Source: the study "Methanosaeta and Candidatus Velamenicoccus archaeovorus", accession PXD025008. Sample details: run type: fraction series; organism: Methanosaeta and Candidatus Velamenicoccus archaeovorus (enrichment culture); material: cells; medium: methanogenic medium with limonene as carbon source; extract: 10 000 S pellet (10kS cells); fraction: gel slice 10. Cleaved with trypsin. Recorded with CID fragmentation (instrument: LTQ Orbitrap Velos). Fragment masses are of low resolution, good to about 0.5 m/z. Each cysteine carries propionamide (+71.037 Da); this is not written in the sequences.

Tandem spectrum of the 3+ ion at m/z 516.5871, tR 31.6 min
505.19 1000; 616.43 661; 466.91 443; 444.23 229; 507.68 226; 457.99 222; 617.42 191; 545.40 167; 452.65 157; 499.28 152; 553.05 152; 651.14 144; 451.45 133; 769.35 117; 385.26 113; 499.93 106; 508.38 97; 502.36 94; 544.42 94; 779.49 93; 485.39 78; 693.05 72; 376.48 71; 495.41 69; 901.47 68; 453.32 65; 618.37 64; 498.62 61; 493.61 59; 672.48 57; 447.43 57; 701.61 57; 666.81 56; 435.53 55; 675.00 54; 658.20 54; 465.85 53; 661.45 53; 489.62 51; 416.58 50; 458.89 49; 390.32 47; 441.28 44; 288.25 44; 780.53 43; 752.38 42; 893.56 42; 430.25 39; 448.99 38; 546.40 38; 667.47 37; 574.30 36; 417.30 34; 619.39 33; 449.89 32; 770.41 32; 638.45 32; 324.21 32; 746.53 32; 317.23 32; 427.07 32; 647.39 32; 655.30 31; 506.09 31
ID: NTNNPNNYADIAVK
Probability correct: 0.99
PTMs: none | Elemental formula: C65H102N20O24 | Intensity explained: 43% | Cleavages seen: 7 of 13 | Order not fixed by the main ion series: N1-N4, P5-N6, A12-K14
Peak assignments: 317.23 y3; 385.26 b7 2+; 390.32 y7 2+; 430.25 y4; 444.23 b4; 447.43 y8 2+; 457.99 b8-H2O 2+; 466.91 b8 2+; 502.36 b9 2+; 545.40 y5; 546.40 y5 iso1; 553.05 y10 2+; 616.43 y6; 617.42 y6 iso1; 655.30 b6; 769.35 b7; 770.41 b7 iso1; 779.49 y7; 780.53 y7 iso1; 893.56 y8